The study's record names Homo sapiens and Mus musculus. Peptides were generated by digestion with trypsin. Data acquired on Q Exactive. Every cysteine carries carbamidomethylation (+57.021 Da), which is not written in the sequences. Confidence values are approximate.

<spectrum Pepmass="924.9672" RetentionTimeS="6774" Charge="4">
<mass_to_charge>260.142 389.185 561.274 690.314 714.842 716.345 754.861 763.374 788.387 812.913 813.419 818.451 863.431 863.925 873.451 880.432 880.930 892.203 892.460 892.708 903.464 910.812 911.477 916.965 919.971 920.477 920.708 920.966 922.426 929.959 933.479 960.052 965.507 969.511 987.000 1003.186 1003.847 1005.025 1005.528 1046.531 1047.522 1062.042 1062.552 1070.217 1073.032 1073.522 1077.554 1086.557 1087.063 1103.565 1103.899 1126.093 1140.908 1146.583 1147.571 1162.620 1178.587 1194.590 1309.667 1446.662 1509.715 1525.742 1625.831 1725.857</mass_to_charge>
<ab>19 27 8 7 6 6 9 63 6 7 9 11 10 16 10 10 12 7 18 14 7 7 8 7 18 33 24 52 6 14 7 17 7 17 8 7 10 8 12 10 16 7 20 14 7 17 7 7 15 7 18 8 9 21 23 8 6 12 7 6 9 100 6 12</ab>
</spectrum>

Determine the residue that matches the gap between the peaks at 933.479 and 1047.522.
The spacing of 114.043 matches asparagine (N), whose residue mass is 114.043.

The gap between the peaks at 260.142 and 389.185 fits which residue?
The separation is 129.043, consistent with glutamate (E) at residue mass 129.043.

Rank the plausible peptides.
MKETAENYLGHTAKNAVITVPAYFNDSQRQATK
Reliability: near certain, 99%
Close rivals: none

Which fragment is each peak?
260.142 (b2) | 389.185 (b3) | 561.274 (b5) | 690.314 (b6) | 714.842 (y12++) | 754.861 (y13-NH3++) | 763.374 (y13++) | 812.913 (y14++) | 813.419 (y14++ M+1) | 818.451 (y7) | 863.431 (y15++) | 863.925 (y15++ M+1) | 880.432 (b16++) | 880.930 (b16++ M+1) | 892.203 (y32++++) | 892.460 (y32++++ M+1) | 892.708 (y32++++ M+2) | 910.812 (y25+++) | 911.477 (y16-NH3++) | 919.971 (y16++) | 920.477 (precursor-H2O++++) | 920.708 (precursor-NH3++++) | 920.966 (b17-H2O++) | 929.959 (b17++) | 933.479 (y8) | 969.511 (y17++) | 1003.186 (y27+++) | 1005.025 (y18++) | 1005.528 (y18++ M+1) | 1047.522 (y9) | 1062.042 (y19++) | 1077.554 (b20-H2O++) | 1086.557 (b20++) | 1087.063 (b20++ M+1) | 1103.565 (y30+++) | 1103.899 (y30+++ M+1) | 1126.093 (y20++) | 1146.583 (y31+++) | 1194.590 (y10) | 1446.662 (b13) | 1525.742 (y13) | 1625.831 (b29++) | 1725.857 (y15)